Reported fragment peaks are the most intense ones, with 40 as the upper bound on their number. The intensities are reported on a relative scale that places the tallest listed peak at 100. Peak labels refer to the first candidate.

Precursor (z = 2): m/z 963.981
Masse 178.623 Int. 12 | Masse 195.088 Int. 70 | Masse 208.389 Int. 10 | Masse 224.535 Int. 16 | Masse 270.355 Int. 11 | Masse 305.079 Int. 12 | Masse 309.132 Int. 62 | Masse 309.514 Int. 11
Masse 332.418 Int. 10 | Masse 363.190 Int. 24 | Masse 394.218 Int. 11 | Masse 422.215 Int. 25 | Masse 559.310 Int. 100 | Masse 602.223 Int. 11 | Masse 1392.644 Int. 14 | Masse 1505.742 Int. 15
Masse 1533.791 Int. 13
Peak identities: 363.190 y3 | 559.310 y5 | 1392.644 y12 | 1505.742 y13 | 195.088 b2 | 309.132 b3 | 422.215 b4 | 394.218 a4
Likeliest peptide: GHNILDLQQFSDPVSEK
Confidence: 90%
Next best: none in contention
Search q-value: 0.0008 | Measured neutral mass: 1925.947 Da | Residues the ladder does not order: G1-H2, D6-D12, P13-V14, S15-K17

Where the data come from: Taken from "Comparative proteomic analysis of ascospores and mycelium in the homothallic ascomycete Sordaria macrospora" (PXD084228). The biological source of the sample is Sordaria macrospora. The sample: genotype: wild type; medium: SWG medium. Proteins were cut into peptides with trypsin. The peptide ions were fragmented by HCD; the mass spectrometer was Q Exactive HF.